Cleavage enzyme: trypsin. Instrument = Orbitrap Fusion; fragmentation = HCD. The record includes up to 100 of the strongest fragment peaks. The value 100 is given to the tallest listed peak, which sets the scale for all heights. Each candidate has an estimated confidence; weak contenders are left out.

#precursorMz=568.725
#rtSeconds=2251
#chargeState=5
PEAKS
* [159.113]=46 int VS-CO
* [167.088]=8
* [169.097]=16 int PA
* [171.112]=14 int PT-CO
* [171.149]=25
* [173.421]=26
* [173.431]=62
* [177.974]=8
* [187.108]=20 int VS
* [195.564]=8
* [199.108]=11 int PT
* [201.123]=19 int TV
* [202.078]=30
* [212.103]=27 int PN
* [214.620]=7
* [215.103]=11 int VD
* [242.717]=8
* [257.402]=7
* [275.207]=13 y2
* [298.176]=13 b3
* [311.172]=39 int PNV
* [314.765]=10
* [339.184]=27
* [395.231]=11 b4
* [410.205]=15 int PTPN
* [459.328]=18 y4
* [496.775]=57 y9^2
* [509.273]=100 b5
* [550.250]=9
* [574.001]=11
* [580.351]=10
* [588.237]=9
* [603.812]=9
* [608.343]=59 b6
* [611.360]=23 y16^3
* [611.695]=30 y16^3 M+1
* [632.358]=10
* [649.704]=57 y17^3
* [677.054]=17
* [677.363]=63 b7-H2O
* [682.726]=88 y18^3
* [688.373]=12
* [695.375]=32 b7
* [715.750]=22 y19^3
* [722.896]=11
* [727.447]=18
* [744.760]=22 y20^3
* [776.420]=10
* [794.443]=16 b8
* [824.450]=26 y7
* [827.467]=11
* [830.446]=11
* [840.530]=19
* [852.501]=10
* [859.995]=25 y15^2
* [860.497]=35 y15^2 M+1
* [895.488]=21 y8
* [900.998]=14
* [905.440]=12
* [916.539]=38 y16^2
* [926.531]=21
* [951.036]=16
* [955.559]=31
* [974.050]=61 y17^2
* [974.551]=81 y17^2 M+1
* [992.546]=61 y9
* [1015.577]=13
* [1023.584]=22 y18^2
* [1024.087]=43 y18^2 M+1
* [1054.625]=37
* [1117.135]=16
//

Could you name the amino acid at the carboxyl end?
Lysine, K.

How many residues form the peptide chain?
Residues: 26.

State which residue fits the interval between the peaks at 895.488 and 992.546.
The difference is 97.058, which corresponds to proline (P), residue mass 97.053.

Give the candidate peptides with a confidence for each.
VPTPNVSVVDLTVRLEKPASYDAIKK
Probability correct: 99%

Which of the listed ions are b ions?
b3, b4, b5, b6, b7 and b8.

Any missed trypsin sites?
The enzyme failed to cut after R14 and K25, giving a count of 2.